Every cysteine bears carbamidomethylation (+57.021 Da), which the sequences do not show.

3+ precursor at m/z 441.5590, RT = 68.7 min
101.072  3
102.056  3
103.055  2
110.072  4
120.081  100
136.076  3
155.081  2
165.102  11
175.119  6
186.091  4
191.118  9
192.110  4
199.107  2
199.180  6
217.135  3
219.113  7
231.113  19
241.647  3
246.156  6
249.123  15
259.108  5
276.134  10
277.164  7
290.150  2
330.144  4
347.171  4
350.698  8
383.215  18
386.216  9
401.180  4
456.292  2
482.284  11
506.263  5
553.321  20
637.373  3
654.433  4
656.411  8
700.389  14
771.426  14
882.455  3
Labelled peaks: 175.119 -> y1 +R | 246.156 -> y2 +A | 383.215 -> y3 +H | 192.110 -> y3(2+) | 482.284 -> y4 +V | 241.647 -> y4(2+) | 553.321 -> y5 +A | 277.164 -> y5(2+) | 700.389 -> y6 +F | 350.698 -> y6(2+) | 771.426 -> y7 +A | 386.216 -> y7(2+) | 882.455 -> y8-NH3 | 259.108 -> b2-H2O | 102.056 -> a1 | 249.123 -> a2 | 191.118 -> internal AF-CO | 219.113 -> internal AF | 276.134 -> internal FQ | 290.150 -> internal AFA | 347.171 -> internal FQA | 101.072 -> immonium Q | 110.072 -> immonium H | 120.081 -> immonium F
Potential peptides:
* EFFQAFAVHAR (0.99)
Elemental formula: C63H87N17O15
Matched intensity: 78%
Bond coverage: 7 of 10
Precursor neutral mass: 1321.655 Da
Order not shown by the fragments: E1-Q4

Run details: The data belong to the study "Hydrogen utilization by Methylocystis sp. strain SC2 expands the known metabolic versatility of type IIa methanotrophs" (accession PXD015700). Sample origin: Methylocystis hydrogenophila. Conditions of this sample: strain: SC2; material: cells. Enzymatic digestion was performed using trypsin. Instrument of acquisition: Q Exactive.